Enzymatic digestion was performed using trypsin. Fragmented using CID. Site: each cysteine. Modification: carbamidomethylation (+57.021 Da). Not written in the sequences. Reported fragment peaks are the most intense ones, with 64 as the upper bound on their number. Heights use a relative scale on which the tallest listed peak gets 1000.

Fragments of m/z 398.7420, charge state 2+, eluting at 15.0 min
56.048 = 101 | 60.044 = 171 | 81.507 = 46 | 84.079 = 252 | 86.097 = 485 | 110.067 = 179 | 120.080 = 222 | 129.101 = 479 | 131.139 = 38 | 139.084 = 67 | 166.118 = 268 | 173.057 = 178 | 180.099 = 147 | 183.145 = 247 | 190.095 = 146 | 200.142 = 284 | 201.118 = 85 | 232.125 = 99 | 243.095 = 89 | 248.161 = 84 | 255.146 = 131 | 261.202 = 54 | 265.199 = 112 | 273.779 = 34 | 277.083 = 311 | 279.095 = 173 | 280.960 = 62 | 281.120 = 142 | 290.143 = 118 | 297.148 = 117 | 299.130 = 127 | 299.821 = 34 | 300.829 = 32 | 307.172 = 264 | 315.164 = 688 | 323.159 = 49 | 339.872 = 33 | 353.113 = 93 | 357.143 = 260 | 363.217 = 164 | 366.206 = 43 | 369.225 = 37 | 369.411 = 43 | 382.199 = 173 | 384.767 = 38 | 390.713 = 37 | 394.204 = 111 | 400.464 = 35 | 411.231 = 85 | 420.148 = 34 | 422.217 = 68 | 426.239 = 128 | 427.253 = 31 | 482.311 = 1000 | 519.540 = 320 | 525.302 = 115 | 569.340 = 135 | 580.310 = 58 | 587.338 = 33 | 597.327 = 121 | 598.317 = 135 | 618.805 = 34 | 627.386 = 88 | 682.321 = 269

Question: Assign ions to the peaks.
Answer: 482.311 y4, 597.327 y5 +D, 363.217 y6++ +K, 200.142 b2 +AK, 315.164 b3 +D, 525.302 b5 +PI, 255.146 y2-NH3, 580.310 y5-NH3, 394.204 b4-H2O, 84.079 imm K-NH3, 86.097 imm L/I

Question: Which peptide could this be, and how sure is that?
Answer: AKDPIPR, probability 90%

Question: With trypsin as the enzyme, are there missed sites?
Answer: 1 missed, following K2.

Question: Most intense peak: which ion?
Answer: The peak at m/z 482.311 comes from y4, that is, the last 4 residues (PIPR), charge 1+.

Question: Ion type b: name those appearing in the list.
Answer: b2, b3 and b5.